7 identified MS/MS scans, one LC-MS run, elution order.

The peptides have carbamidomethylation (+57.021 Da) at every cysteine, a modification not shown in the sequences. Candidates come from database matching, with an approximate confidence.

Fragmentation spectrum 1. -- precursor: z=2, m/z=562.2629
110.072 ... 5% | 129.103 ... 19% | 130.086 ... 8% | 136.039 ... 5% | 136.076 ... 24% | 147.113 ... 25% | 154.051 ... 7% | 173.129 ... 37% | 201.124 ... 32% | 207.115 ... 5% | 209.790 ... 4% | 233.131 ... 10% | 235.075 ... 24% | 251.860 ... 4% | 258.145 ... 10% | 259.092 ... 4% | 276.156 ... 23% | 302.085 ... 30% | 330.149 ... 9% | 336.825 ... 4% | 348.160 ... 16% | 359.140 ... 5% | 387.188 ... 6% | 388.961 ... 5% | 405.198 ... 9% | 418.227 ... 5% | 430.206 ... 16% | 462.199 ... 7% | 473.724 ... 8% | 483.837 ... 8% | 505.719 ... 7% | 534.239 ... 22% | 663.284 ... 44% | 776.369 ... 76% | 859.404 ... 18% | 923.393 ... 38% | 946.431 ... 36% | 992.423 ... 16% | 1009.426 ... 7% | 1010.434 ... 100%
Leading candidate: ISM[+15.9949]LEEEEK
Estimated probability: 0.99
Fragment assignments:
m/z 129.103: y1-H2O
m/z 130.086: y1-NH3
m/z 147.113: y1
m/z 173.129: a2
m/z 201.124: b2
m/z 235.075: int. SM[+15.9949]
m/z 258.145: y2-H2O
m/z 259.092: int. EE
m/z 276.156: y2
m/z 330.149: b3-H2O
m/z 348.160: b3
m/z 387.188: y3-H2O
m/z 405.198: y3
m/z 430.206: y7-CH4SO++
m/z 462.199: y7++
m/z 473.724: y8-CH4SO++
m/z 505.719: y8++
m/z 534.239: y4
m/z 663.284: y5
m/z 776.369: y6
m/z 859.404: y7-CH4SO
m/z 923.393: y7
m/z 946.431: y8-CH4SO
m/z 992.423: y8-H2O
m/z 1010.434: y8

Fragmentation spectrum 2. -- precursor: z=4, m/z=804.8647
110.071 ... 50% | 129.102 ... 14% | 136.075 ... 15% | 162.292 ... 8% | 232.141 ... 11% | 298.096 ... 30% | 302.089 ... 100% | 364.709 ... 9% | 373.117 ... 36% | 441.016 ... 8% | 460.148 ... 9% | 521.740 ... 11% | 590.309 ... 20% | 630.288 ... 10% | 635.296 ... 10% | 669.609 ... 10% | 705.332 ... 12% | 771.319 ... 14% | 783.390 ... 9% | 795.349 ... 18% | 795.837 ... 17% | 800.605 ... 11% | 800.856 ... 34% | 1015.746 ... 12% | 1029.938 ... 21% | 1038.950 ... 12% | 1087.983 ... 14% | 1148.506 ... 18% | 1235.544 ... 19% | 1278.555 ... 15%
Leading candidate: HCFGKPSEVVQSNTEHTEEDVTDQMVGR
Estimated probability: 0.90
Fragment assignments:
m/z 110.071: Imm-H
m/z 232.141: y2
m/z 298.096: b2
m/z 521.740: b9++
m/z 590.309: y5
m/z 630.288: b5
m/z 635.296: b11++
m/z 705.332: y6
m/z 771.319: b20+++
m/z 800.605: precursor-NH3++++
m/z 800.856: precursor-NH3++++ 13C
m/z 1029.938: y18-NH3++
m/z 1087.983: y19++
m/z 1278.555: y11

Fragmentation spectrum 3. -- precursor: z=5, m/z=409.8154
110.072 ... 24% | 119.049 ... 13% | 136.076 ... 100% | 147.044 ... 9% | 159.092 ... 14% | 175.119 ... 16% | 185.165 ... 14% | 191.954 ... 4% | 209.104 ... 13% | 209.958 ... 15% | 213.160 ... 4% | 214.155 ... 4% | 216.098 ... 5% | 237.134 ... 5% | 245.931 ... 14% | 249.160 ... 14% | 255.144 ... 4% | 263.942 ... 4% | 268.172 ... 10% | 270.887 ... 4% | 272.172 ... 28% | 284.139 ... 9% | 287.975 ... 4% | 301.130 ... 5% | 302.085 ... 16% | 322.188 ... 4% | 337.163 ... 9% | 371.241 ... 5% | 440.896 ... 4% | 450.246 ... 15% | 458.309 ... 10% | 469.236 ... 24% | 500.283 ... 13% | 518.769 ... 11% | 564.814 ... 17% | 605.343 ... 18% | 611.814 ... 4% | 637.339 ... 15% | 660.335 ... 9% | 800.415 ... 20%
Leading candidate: YLAHQLPWVHYHEVPR
Estimated probability: 0.99
Fragment assignments:
m/z 110.072: Imm-H
m/z 136.076: Imm-Y
m/z 159.092: Imm-W
m/z 175.119: y1
m/z 209.104: int. AH
m/z 237.134: int. VH
m/z 249.160: a2
m/z 255.144: y2-NH3
m/z 272.172: y2
m/z 284.139: int. PW
m/z 301.130: int. HY
m/z 322.188: int. LAH
m/z 337.163: int. AHQ
m/z 371.241: y3
m/z 450.246: int. LAHQ
m/z 469.236: y7++
m/z 500.283: y4
m/z 518.769: y8++
m/z 611.814: y9++
m/z 637.339: y5
m/z 660.335: y10++
m/z 800.415: y6

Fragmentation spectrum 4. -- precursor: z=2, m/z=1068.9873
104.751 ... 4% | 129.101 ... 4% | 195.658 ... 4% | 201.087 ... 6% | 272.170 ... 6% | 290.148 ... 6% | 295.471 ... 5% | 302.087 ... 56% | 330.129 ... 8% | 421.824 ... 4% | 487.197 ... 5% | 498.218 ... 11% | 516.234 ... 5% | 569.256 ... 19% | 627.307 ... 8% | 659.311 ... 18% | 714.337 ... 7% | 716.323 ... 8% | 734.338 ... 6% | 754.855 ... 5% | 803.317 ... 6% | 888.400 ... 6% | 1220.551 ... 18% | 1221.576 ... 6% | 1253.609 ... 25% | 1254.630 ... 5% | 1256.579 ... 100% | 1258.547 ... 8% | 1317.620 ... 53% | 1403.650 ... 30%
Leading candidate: SVAEEAFFPAAESSPESEPR
Estimated probability: 0.90
Fragment assignments:
m/z 201.087: int. AE
m/z 272.170: y2
m/z 330.129: int. AEE
m/z 498.218: b5-H2O
m/z 516.234: b5
m/z 569.256: b6-H2O
m/z 714.337: y6
m/z 716.323: b7-H2O
m/z 734.338: b7
m/z 888.400: y8
m/z 1256.579: y12
m/z 1403.650: y13

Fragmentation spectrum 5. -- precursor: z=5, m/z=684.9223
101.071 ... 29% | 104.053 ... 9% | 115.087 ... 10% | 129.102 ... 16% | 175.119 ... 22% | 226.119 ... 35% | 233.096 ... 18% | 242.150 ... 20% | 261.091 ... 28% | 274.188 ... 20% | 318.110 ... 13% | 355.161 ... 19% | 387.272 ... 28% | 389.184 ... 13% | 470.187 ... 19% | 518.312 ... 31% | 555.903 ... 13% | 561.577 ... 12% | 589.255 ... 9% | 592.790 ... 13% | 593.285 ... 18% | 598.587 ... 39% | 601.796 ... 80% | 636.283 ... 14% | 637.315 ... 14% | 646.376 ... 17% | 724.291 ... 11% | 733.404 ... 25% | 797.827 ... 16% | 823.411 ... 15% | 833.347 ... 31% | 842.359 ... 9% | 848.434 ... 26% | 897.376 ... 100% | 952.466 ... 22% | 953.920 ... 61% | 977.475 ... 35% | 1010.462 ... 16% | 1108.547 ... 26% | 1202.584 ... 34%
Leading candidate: NM[+15.9949]GYHHQPEHEAFAQLLQAPQEDSQMLVR
Estimated probability: 0.99
Fragment assignments:
m/z 101.071: Imm-Q
m/z 104.053: Imm-M
m/z 175.119: y1
m/z 226.119: int. QP
m/z 242.150: int. QL
m/z 274.188: y2
m/z 355.161: int. QPE
m/z 387.272: y3
m/z 470.187: int. PQED
m/z 518.312: y4
m/z 555.903: b14+++
m/z 592.790: y10-H2O++
m/z 593.285: y10-NH3++
m/z 598.587: b15+++
m/z 601.796: y10++
m/z 636.283: b16+++
m/z 637.315: y11++
m/z 646.376: y5
m/z 724.291: b12++
m/z 733.404: y6
m/z 797.827: b13++
m/z 833.347: b14++
m/z 848.434: y7
m/z 897.376: b15++
m/z 953.920: b16++
m/z 977.475: y8
m/z 1010.462: b17++
m/z 1202.584: y10

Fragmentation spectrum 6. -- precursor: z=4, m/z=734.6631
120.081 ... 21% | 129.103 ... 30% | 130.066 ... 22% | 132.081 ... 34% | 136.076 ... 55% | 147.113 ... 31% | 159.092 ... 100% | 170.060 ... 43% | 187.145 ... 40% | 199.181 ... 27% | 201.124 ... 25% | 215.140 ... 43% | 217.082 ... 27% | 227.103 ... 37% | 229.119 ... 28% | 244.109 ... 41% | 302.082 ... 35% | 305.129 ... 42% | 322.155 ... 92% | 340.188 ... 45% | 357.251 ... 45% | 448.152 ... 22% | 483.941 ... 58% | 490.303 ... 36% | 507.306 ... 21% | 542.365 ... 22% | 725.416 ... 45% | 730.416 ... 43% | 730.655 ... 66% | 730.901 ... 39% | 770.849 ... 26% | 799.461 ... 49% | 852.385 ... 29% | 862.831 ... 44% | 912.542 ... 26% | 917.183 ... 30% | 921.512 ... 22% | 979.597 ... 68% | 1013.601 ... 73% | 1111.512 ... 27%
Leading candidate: WYDLLIAHKEELGQLITLEQGKPLK
Estimated probability: 0.90
Fragment assignments:
m/z 129.103: y1-H2O
m/z 136.076: Imm-Y
m/z 147.113: y1
m/z 159.092: Imm-W
m/z 322.155: a2
m/z 357.251: y3
m/z 507.306: y9++
m/z 542.365: y5
m/z 730.416: precursor-NH3++++
m/z 799.461: y7
m/z 862.831: y23+++
m/z 912.542: y8
m/z 917.183: y24+++
m/z 1013.601: y9

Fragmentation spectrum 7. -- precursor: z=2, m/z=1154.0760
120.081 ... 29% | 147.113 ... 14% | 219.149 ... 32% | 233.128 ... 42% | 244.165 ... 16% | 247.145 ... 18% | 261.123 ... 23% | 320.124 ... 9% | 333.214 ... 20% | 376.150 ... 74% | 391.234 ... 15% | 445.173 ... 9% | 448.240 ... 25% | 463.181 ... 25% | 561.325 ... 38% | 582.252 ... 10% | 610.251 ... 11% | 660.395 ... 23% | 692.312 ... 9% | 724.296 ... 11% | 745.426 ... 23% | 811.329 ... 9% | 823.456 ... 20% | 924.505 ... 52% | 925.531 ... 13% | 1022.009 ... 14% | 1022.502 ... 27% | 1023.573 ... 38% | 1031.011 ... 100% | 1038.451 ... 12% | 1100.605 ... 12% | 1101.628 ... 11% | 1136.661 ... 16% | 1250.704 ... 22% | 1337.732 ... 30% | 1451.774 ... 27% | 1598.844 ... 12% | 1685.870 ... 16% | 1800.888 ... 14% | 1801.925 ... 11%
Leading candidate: FVPYDSFNSNLVTYVLDSVK
Estimated probability: 0.99
Fragment assignments:
m/z 120.081: Imm-F
m/z 147.113: y1
m/z 219.149: a2
m/z 233.128: int. PY-CO
m/z 247.145: b2
m/z 261.123: int. PY
m/z 333.214: y3
m/z 376.150: int. PYD
m/z 448.240: y4
m/z 463.181: int. PYDS
m/z 561.325: y5
m/z 610.251: int. PYDSF
m/z 660.395: y6
m/z 724.296: int. PYDSFN
m/z 823.456: y7
m/z 924.505: y8
m/z 1022.009: y18-H2O++
m/z 1022.502: y18-NH3++
m/z 1023.573: y9
m/z 1031.011: y18++
m/z 1136.661: y10
m/z 1250.704: y11
m/z 1337.732: y12
m/z 1451.774: y13
m/z 1598.844: y14
m/z 1685.870: y15
m/z 1800.888: y16

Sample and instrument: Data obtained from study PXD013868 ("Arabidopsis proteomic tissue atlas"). Derived from Arabidopsis thaliana. Sample details: strain: Columbia-0; genotype: wild type. For digestion, trypsin was used. How were the spectra acquired? On Q Exactive HF, using HCD.